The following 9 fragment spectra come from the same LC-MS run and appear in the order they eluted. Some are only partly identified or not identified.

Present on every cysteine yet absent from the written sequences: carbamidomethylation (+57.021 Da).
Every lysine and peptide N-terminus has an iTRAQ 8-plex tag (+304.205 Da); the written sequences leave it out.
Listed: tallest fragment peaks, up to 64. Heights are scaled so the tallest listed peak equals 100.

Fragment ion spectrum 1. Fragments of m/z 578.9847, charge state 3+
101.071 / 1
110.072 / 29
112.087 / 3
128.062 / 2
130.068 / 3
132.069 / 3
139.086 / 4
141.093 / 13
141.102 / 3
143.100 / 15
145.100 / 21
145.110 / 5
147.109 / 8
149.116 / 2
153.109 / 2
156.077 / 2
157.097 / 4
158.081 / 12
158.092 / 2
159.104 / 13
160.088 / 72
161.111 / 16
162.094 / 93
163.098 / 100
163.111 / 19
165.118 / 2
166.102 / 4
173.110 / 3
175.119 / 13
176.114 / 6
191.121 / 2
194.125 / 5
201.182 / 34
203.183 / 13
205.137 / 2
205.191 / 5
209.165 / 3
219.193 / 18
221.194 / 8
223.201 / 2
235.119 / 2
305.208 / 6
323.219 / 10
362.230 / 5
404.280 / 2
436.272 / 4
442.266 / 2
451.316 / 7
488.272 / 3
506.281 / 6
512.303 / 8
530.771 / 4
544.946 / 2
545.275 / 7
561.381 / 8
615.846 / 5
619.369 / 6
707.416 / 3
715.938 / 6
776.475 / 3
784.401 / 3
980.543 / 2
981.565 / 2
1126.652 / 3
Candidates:
- GGSLPPHTQVHGSR selected as M+1	35%
Fragment matches: immonium Q at 101.071, immonium H at 110.072, immonium R-NH3 at 112.087, y1-NH3+ at 158.092, y3++ at 160.088, y1+ at 175.119, tag ion at 305.208, b1+ at 362.230, b3-H2O+ at 488.272, b3+ at 506.281, b4+ at 619.369, y7+ at 784.401

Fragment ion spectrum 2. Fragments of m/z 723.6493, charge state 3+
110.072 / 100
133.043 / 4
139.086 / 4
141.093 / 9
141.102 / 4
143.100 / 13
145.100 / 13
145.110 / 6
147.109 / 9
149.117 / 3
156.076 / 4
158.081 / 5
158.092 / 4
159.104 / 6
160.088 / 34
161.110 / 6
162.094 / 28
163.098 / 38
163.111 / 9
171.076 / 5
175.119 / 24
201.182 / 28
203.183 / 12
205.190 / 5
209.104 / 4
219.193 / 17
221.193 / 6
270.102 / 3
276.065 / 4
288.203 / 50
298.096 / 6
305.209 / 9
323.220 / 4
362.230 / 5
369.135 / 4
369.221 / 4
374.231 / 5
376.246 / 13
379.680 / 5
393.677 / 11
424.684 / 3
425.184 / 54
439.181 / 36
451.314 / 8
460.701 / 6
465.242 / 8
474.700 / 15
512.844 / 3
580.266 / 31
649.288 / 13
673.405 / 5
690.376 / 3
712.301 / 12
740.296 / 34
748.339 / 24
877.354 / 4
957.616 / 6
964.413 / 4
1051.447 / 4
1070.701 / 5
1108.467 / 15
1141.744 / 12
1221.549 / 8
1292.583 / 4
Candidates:
- CDCHALGSTN[Deamidated]GQCDIR	95%
Chemical formula: C77[13C]7H137N28[15N]O32S3; Bonds covered: 11 of 15; Source protein: Laminin subunit gamma-1 (LAMC1, P11047); Organism: Homo sapiens
Fragment matches: immonium H at 110.072, immonium C(cam) at 133.043, y1-NH3+ at 158.092, y1+ at 175.119, internal HA at 209.104, internal CH-CO at 270.102, internal DC at 276.065, y2+ at 288.203, internal CH at 298.096, internal CHA at 369.135, b4++ at 439.181, b1+ at 465.242, b5++ at 474.700, b2+ at 580.266, a3+ at 712.301, b3+ at 740.296, y6+ at 748.339, b4+ at 877.354, y8+ at 964.413, y9+ at 1051.447, y10+ at 1108.467, y11+ at 1221.549, y12+ at 1292.583

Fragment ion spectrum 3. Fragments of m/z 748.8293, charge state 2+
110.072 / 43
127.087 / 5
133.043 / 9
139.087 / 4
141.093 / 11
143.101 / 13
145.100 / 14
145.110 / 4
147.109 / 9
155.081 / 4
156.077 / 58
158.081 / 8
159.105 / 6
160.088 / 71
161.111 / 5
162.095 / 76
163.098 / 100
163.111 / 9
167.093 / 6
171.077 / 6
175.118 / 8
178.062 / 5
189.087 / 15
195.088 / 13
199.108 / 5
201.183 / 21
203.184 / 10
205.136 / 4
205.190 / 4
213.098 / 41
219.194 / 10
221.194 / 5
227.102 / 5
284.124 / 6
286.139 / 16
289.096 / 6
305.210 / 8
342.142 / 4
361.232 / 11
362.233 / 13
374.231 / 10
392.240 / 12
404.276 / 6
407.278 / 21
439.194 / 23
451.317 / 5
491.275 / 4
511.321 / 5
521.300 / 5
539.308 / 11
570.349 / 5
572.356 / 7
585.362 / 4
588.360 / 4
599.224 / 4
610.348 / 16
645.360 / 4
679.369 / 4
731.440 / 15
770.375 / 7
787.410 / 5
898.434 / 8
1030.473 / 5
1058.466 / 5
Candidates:
- SFACQCPEGH	99%
Chemical formula: C55[13C]7H93N18[15N]O20S2; Bonds covered: 9 of 9; Source protein: Matrilin-2 (MATN2, O00339); Organism: Homo sapiens
Fragment matches: immonium H at 110.072, immonium C(cam) at 133.043, y1+ at 156.077, y2-H2O+ at 195.088, y2+ at 213.098, internal PEG at 284.124, tag ion at 305.210, y3+ at 342.142, b1+ at 392.240, y4+ at 439.194, a2+ at 511.321, b2-H2O+ at 521.300, b2+ at 539.308, y5+ at 599.224, b3+ at 610.348, b4+ at 770.375, b5+ at 898.434, a6+ at 1030.473, b6+ at 1058.466

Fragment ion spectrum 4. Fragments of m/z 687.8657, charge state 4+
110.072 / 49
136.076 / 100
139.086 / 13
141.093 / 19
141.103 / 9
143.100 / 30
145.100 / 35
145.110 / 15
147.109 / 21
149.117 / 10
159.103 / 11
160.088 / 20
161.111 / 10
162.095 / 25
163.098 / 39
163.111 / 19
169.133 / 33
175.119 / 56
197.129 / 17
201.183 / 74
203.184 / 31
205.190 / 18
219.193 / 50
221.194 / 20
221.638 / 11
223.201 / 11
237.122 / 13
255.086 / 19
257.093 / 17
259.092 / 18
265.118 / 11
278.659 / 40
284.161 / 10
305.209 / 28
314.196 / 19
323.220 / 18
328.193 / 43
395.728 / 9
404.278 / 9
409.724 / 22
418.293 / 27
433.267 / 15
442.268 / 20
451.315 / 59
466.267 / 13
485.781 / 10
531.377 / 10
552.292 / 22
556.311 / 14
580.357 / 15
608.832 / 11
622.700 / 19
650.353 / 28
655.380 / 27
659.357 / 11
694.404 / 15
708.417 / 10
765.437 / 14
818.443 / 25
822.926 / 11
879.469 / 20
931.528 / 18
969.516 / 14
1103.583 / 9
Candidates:
- HNVYIN[Deamidated]GITYTPVSSTNEK selected as M+2	90%
Chemical formula: C108[13C]14H192N30[15N]2O39; Bonds covered: 12 of 18; Source protein: Alpha-2-macroglobulin (A2M, P01023); Organism: Homo sapiens
Fragment matches: immonium H at 110.072, immonium Y at 136.076, b1++ at 221.638, b2++ at 278.659, internal PVS at 284.161, tag ion at 305.209, b3++ at 328.193, b4++ at 409.724, b1+ at 442.268, y1+ at 451.315, b5++ at 466.267, b7++ at 552.292, b2+ at 556.311, y2+ at 580.357, b8++ at 608.832, b9-H2O++ at 650.353, b3+ at 655.380, b9++ at 659.357, y3+ at 694.404, b4+ at 818.443, b5+ at 931.528, y6+ at 969.516, b7+ at 1103.583

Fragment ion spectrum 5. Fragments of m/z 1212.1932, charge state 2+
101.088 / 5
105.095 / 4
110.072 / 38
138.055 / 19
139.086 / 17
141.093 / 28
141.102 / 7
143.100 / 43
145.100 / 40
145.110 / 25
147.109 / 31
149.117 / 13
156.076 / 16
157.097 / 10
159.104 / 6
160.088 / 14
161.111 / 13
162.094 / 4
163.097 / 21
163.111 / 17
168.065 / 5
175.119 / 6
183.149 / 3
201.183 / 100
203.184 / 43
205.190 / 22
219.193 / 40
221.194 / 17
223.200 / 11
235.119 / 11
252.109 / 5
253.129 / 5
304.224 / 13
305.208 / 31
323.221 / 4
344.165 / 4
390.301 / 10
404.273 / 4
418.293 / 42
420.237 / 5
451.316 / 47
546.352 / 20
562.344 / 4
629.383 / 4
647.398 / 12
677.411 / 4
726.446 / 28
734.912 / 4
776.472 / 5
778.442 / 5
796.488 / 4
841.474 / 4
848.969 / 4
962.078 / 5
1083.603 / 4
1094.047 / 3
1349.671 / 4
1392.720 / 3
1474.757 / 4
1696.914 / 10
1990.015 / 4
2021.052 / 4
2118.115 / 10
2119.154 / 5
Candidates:
- LQTMKEELDFQK selected as M+1	99%
Chemical formula: C87[13C]21H180N25[15N]3O31S; Bonds covered: 9 of 11; Source protein: Prelamin-A/C (LMNA, P02545); Organism: Homo sapiens
Fragment matches: tag ion at 305.208, a1+ at 390.301, b1+ at 418.293, y1+ at 451.316, b2+ at 546.352, y2-NH3+ at 562.344, b3-H2O+ at 629.383, b3+ at 647.398, y3+ at 726.446, b7++ at 734.912, b4+ at 778.442, y4+ at 841.474, b9++ at 848.969, y6+ at 1083.603, b9+ at 1696.914

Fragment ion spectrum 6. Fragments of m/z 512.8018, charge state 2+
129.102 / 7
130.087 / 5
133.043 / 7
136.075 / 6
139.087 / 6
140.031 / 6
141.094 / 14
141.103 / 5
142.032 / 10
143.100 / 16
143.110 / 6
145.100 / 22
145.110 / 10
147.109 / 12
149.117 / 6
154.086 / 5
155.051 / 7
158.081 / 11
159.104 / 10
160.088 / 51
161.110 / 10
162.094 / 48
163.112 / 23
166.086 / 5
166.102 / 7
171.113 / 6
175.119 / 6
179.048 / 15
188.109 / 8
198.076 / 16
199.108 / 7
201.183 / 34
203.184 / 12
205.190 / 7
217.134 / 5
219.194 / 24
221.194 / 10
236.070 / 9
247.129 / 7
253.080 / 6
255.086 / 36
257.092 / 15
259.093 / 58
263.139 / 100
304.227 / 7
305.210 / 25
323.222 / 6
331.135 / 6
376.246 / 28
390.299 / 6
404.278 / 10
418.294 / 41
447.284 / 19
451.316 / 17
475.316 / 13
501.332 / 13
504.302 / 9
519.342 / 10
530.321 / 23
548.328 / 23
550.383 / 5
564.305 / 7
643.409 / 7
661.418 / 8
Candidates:
- AATITPF	98%
Chemical formula: C41[13C]7H77N10[15N]O13; Bonds covered: 6 of 6; Source protein: NAD(P) transhydrogenase, mitochondrial (NNT, Q13423); Organism: Homo sapiens
Fragment matches: y1+ at 166.086, y2+ at 263.139, tag ion at 305.210, b1+ at 376.246, b2+ at 447.284, b3-H2O+ at 530.321, b3+ at 548.328, b4-H2O+ at 643.409, b4+ at 661.418

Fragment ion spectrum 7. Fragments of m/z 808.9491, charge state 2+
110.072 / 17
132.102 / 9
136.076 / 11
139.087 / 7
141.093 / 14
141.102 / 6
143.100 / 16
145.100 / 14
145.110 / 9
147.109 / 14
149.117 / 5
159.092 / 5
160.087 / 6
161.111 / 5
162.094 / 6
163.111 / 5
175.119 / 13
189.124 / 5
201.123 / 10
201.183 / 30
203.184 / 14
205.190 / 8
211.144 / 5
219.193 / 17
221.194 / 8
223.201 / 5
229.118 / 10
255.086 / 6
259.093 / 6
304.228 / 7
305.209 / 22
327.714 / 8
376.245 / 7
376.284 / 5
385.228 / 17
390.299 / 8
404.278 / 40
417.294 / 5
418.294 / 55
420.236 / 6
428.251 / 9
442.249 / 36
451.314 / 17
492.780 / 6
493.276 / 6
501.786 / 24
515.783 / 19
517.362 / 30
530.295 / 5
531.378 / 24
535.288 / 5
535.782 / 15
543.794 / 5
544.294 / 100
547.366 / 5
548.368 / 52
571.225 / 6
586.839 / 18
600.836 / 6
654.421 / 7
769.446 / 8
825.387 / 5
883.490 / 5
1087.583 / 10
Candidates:
- VIHDNFGIVEGL	99%
Chemical formula: C67[13C]7H117N18[15N]O21; Bonds covered: 10 of 11; Source protein: Glyceraldehyde-3-phosphate dehydrogenase (GAPDH, P04406); Organism: Homo sapiens
Fragment matches: immonium H at 110.072, y1+ at 132.102, y2+ at 189.124, tag ion at 305.209, a1+ at 376.284, b1+ at 404.278, b6++ at 515.783, b2+ at 517.362, b7-H2O++ at 535.288, b7-NH3++ at 535.782, b7++ at 544.294, b8++ at 600.836, b3+ at 654.421, b4+ at 769.446, b5+ at 883.490, b7+ at 1087.583

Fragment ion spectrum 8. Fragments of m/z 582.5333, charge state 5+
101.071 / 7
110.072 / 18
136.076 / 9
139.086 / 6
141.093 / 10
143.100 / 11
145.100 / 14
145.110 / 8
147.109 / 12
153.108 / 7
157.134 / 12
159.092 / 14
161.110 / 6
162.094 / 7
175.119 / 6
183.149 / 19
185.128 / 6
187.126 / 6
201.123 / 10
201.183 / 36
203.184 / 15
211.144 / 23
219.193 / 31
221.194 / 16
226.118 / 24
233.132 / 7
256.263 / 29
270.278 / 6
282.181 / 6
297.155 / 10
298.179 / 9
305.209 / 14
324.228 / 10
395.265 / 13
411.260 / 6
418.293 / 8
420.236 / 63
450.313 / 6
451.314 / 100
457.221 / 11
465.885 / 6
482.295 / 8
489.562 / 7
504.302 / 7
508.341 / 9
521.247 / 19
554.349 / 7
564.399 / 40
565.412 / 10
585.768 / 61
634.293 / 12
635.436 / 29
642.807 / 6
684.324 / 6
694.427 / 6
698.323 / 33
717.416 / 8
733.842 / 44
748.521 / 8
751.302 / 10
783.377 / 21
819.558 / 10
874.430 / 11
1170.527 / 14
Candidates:
- DPSGHDQEPQAVLSPLIAIALK selected as M+1	99%
Chemical formula: C116[13C]14H215N33[15N]2O39; Bonds covered: 13 of 21; Source protein: Phosphoglucomutase-like protein 5 (PGM5, Q15124); Organism: Homo sapiens
Fragment matches: immonium Q at 101.071, immonium H at 110.072, internal IA-CO at 157.134, internal PL-CO at 183.149, internal IA at 185.128, internal LS at 201.123, internal PL at 211.144, internal PQ at 226.118, internal PQA at 297.155, tag ion at 305.209, internal PLI at 324.228, internal PLIA at 395.265, internal LSPL at 411.260, b1+ at 420.236, y1+ at 451.314, b6++ at 457.221, b7++ at 521.247, y2+ at 564.399, b8++ at 585.768, b9++ at 634.293, y3+ at 635.436, b10++ at 698.323, b11++ at 733.842, y4+ at 748.521, b12++ at 783.377, y5+ at 819.558, b14-H2O++ at 874.430, b8+ at 1170.527

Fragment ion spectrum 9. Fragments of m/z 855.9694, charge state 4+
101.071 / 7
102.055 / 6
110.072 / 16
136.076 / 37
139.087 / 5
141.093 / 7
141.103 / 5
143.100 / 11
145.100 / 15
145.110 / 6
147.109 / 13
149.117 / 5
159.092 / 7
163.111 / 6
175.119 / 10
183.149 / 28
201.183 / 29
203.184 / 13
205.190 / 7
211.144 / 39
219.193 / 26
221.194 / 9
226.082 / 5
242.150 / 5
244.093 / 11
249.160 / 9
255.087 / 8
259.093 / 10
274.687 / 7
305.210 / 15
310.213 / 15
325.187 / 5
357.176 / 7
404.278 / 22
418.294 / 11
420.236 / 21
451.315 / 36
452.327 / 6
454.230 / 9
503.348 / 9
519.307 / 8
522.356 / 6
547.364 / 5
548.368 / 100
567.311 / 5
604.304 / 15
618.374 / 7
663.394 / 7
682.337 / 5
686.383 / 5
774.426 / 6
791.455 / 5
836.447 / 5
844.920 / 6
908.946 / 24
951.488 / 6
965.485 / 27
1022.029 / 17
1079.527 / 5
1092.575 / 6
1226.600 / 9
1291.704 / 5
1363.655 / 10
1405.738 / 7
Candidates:
- VVSMDENFHPLNELIPLVYIQDPK selected as M+2	99%
Chemical formula: C143[13C]14H248N36[15N]2O44S; Bonds covered: 13 of 23; Source protein: Alpha-2-macroglobulin (A2M, P01023); Organism: Homo sapiens
Fragment matches: immonium Q at 101.071, immonium E at 102.055, immonium H at 110.072, immonium Y at 136.076, internal PL-CO at 183.149, internal PL at 211.144, internal EN-H2O at 226.082, internal IQ at 242.150, internal EN at 244.093, y2++ at 274.687, tag ion at 305.210, internal PLV at 310.213, internal PLN at 325.187, internal LNE at 357.176, b1+ at 404.278, y1+ at 451.315, internal PLNE at 454.230, b2+ at 503.348, y2+ at 548.368, internal PLNEL at 567.311, y3+ at 663.394, b9++ at 682.337, y4-NH3+ at 774.426, y4+ at 791.455, b5+ at 836.447, b13++ at 908.946, b6+ at 965.485, b15++ at 1022.029, b7+ at 1079.527, b8+ at 1226.600, b9+ at 1363.655

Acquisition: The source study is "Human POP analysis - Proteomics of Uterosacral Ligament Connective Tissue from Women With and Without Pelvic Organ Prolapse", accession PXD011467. The sample is from Homo sapiens. Recorded for this sample: material: uterosacral ligament connective tissue. Digestion enzyme: trypsin. The instrument in this experiment was Q Exactive.